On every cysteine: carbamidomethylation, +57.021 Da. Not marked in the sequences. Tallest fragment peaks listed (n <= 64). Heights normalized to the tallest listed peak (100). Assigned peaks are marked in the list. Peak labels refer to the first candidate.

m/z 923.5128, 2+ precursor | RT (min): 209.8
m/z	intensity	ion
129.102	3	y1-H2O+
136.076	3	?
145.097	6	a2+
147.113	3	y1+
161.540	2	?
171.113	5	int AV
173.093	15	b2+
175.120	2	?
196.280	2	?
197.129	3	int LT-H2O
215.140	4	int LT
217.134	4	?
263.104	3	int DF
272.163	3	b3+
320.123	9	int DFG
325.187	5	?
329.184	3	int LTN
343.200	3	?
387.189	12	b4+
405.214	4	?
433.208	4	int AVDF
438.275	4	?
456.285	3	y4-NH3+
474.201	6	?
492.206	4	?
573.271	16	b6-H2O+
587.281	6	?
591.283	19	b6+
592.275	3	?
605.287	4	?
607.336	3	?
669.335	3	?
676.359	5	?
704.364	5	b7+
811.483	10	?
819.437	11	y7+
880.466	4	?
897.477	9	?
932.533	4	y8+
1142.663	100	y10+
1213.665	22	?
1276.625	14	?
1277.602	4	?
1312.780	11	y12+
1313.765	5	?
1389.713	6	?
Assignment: TAVDFGIPLLTNMNLVK [99%]
Modifications: none
Calculated monoisotopic mass: 1845.0070 Da
Explained intensity: 64%
Bonds covered: 9 of 16
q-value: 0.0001
Source protein: Carbamoyl phosphate synthase arginine-specific large chain (THAPSDRAFT_40323, B8BZG0)
Protein positions: 1427-1443
Stretches of unproven order: T1-A2, P8-L9, T11-V16

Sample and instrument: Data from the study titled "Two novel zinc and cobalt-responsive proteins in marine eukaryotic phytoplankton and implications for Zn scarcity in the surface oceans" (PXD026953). Conditions of this sample: organism: Thalassiosira pseudonana; strain: CCMP1335; material: whole cells; treatment: zinc added (no cobalt); time: log phase; medium: EDTA-buffered trace metal seawater medium. Enzyme: trypsin. MS/MS acquired on Q Exactive.